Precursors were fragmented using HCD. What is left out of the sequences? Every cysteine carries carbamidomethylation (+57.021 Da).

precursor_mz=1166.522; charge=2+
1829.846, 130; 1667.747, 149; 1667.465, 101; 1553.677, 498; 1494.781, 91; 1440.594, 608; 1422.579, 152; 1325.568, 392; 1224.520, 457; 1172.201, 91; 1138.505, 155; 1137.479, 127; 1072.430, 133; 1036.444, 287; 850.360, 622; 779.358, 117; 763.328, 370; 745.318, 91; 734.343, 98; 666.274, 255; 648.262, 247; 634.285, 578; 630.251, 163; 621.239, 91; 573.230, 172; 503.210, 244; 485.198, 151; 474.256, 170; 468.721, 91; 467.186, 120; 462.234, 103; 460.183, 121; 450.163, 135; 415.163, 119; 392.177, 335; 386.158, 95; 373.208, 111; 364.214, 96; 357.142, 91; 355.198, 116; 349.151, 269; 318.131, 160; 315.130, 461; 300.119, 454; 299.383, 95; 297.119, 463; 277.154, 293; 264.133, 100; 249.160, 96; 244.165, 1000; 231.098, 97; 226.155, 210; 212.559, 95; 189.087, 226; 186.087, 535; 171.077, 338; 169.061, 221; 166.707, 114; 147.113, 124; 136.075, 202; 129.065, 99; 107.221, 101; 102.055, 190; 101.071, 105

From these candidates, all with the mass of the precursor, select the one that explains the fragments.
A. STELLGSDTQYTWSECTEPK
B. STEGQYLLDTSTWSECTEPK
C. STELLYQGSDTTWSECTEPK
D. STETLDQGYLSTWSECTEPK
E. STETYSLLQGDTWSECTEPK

B - STEGQYLLDTSTWSECTEPK.

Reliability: 0.99
Fragment assignments: 244.165 [y2], 850.360 [y7], 1440.594 [y12], 634.285 [y5], 186.087 [int(GQ)], 1553.677 [y13], 297.119 [int(EGQ-18)], 315.130 [int(EGQ)], 1224.520 [y10], 300.119 [b3-18], 1325.568 [y11], 763.328 [y6], 171.077 [b2-18], 277.154 [int(YL)], 1036.444 [y8], 349.151 [int(GQY)], 666.274 [b6], 648.262 [b6-18], 503.210 [b5], 189.087 [b2], 226.155 [y2-18], 136.075 [Imm-Y], 102.055 [Imm-E], 474.256 [y4], 318.131 [b3], 1422.579 [y12-18], 485.198 [b5-18], 1137.479 [y9], 147.113 [y1], 779.358 [b7], 355.198 [y3-18], 373.208 [y3], 101.071 [Imm-Q], 462.234 [int(GQYL)], 231.098 [int(TE)], 249.160 [int(YL-28)], 357.142 [b4-18], 745.318 [y6-18]